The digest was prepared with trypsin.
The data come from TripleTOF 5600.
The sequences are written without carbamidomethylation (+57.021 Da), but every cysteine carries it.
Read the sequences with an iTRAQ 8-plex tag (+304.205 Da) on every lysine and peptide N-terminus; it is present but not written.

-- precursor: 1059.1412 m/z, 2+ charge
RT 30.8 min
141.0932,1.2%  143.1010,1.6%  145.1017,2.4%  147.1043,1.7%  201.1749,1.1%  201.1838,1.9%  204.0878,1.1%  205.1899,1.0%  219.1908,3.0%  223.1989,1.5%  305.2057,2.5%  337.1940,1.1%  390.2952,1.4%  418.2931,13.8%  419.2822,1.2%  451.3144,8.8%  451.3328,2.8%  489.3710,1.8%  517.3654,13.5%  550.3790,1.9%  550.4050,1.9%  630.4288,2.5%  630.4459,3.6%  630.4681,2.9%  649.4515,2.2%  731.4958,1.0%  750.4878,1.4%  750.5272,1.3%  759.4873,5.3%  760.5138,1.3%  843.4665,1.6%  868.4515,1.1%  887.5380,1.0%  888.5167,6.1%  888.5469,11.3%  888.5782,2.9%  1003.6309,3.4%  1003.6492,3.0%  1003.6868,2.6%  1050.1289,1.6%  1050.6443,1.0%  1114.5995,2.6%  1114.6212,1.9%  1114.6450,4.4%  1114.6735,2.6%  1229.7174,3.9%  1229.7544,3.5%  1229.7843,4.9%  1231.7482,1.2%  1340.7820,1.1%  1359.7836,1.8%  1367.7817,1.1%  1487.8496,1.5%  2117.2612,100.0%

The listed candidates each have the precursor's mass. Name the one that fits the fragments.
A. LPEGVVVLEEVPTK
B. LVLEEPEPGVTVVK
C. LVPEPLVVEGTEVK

Choice B, LVLEEPEPGVTVVK. How many b and y ions does each candidate match? 2 for A, 14 for B and 4 for C.

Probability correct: 0.99
Ions assigned:
451.3144,y_1
550.3790,y_2
649.4515,y_3
750.4878,y_4
1003.6492,y_7
1229.7544,y_9
1487.8496,y_11
418.2931,b_1
517.3654,b_2
630.4459,b_3
759.4873,b_4
888.5469,b_5
1114.6212,b_7
1367.7817,b_10
888.5782,y_6-H2O
1114.6735,y_8-H2O
1340.7820,y_10-H2O
390.2952,a_1
489.3710,a_2
731.4958,a_4
1050.1289,precursor-H2O 2+
1050.6443,precursor-NH3 2+
2117.2612,precursor